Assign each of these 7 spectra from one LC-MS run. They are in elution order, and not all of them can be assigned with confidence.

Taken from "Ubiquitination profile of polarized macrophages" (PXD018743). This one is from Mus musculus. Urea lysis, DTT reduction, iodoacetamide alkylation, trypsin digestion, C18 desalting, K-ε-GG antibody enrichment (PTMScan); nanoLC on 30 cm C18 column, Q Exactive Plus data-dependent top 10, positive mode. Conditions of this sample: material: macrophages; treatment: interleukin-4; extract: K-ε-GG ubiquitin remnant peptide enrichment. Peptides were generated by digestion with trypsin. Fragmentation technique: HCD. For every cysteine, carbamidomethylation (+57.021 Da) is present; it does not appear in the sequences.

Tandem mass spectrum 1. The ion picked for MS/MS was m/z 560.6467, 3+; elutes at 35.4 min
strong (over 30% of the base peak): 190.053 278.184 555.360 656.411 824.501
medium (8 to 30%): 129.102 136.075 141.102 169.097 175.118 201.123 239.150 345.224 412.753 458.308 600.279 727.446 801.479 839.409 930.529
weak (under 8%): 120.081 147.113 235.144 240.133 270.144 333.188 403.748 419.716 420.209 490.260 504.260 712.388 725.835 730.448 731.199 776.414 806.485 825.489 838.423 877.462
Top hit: QKPK[GG]MEPATPLAVR
Probability correct: 0.99
Source protein: Rab3 GTPase-activating protein non-catalytic subunit (Rab3gap2, Q8BMG7)
Location: 362-375
Residues the ladder does not order: Q1-K2, P3-E6, A12-V13
Ions assigned:
120.081 → b2-H2O++
169.097 → b3-NH3++
175.118 → y1
239.150 → b2-H2O
240.133 → b2-NH3
270.144 → int PAT
278.184 → y5++
345.224 → y3
403.748 → y8-H2O++
412.753 → y8++
419.716 → b6-H2O++
420.209 → b6-NH3++
458.308 → y4
555.360 → y5
600.279 → int PK[GG]ME
656.411 → y6
712.388 → y12++
727.446 → y7
806.485 → y8-H2O
824.501 → y8
838.423 → b6-H2O
839.409 → b6-NH3

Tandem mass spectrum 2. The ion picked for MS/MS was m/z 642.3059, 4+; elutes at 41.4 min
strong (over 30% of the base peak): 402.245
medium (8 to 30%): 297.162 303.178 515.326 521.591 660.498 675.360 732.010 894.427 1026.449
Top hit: FDRLPCTHK[GG]GTYADDCLVQR
Probability correct: 0.60
Ions assigned:
303.178 → y2
402.245 → y3
515.326 → y4
675.360 → y5
1026.449 → b16++

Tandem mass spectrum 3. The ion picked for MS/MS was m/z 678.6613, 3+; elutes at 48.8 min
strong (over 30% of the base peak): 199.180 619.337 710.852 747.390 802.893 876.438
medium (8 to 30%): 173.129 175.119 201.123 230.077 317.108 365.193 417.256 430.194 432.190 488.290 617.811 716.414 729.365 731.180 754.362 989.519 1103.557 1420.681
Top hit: ISNDPSPGYNIEQMAK[GG]R
Probability correct: 0.99
Source protein: tRNA N6-adenosine threonylcarbamoyltransferase (Osgep, Q8BWU5)
Location: 170-186
Residues the ladder does not order: I1-S2, N3-D4, P7-Y9
Ions assigned:
173.129 → a2
175.119 → y1
201.123 → b2
230.077 → int ND
317.108 → int SND
417.256 → y2
430.194 → b4
488.290 → y3
619.337 → y4
710.852 → y11++
747.390 → y5
754.362 → y12++
802.893 → y13++
876.438 → y6
989.519 → y7
1103.557 → y8
1420.681 → y11

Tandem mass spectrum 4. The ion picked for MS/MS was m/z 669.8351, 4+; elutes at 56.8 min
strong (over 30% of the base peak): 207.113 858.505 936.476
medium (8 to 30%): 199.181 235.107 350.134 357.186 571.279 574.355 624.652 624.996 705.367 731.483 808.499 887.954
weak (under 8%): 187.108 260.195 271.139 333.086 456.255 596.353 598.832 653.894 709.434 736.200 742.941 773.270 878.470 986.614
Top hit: SFDVNK[GG]PGCEVDDLKGGVAGGSILK
Probability correct: 0.90
Residues the ladder does not order: S1-F2, V4-N5, G8-K15, G16-A19, G20-I23, L24-K25
Ions assigned:
207.113 → a2
235.107 → b2
260.195 → y2
350.134 → b3
357.186 → int NK[GG]
456.255 → int VNK[GG]
571.279 → int DVNK[GG]
574.355 → y6
624.652 → y19+++
705.367 → y20+++
858.505 → y10
887.954 → y18++
936.476 → y19++

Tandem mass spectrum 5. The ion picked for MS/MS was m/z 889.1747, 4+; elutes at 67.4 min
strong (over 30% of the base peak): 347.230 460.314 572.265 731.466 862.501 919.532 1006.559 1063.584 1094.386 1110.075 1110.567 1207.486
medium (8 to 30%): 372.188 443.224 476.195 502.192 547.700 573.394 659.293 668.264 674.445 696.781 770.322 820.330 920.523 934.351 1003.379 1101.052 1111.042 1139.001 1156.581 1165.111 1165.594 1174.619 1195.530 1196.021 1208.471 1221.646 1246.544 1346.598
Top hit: K[GG]EAESCDCLQGFQLTHSLGGGTGSGMGTLLISK
Probability correct: 0.99
Residues the ladder does not order: K1-E2, C6-D7, Q13-G20, I31-K33
Ions assigned:
347.230 → y3
372.188 → b2
443.224 → b3
460.314 → y4
547.700 → b8++
572.265 → b4
573.394 → y5
659.293 → b5
668.264 → b10++
674.445 → y6
696.781 → b11++
731.466 → y7
770.322 → b12++
862.501 → y8
919.532 → y9
934.351 → b7
1006.559 → y10
1063.584 → y11
1094.386 → b8
1101.052 → y23-H2O++
1110.075 → y23++
1110.567 → y23++ M+1
1165.111 → y24-H2O++
1165.594 → y24-NH3++
1195.530 → b21++
1207.486 → b9
1221.646 → y13
1346.598 → b25++

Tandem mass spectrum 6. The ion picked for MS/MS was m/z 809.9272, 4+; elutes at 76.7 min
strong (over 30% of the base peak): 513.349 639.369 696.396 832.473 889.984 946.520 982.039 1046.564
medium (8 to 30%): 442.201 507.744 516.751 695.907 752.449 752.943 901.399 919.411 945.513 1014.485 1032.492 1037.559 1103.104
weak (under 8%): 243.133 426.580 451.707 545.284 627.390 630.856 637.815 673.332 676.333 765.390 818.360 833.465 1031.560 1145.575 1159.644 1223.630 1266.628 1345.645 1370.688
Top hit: K[GG]DGSASGTTLLEALDCILPPTRPTDKPLR
Probability correct: 0.90
Source protein: Elongation factor 1-alpha 1 (Eef1a1, P10126)
Location: 219-247
Residues the ladder does not order: K1-T8, P19-D25, K26-R29
Ions assigned:
243.133 → int LE
426.580 → y11+++
507.744 → b10-H2O++
513.349 → y4
516.751 → b10++
630.856 → y11-NH3++
637.815 → b12++
639.369 → y11++
673.332 → b13++
695.907 → y12++
752.449 → y13++
818.360 → b8
832.473 → y14++
889.984 → y15++
901.399 → b9-H2O
919.411 → b9
946.520 → y16++
982.039 → y17++
1014.485 → b10-H2O
1032.492 → b10
1037.559 → y18-H2O++
1046.564 → y18++
1103.104 → y19++
1145.575 → b11
1159.644 → y20++
1345.645 → b13

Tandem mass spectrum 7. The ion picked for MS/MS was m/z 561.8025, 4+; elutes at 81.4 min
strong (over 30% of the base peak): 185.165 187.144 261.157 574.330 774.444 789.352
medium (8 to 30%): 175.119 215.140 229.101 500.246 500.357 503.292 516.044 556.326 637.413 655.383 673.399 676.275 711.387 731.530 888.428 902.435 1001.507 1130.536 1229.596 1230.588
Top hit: VLDFEHFLPMLQTVAK[GG]NK
Probability correct: 0.90
Source protein: Myosin light polypeptide 6 (Myl6, Q60605)
Location: 64-81
Residues the ladder does not order: V1-F7, P9-M10, L11-Q12, N17-K18
Ions assigned:
185.165 → a2
229.101 → int PM
261.157 → y2
503.292 → y3
574.330 → y4
673.399 → y5
774.444 → y6
888.428 → b7
1001.507 → b8
1229.596 → b10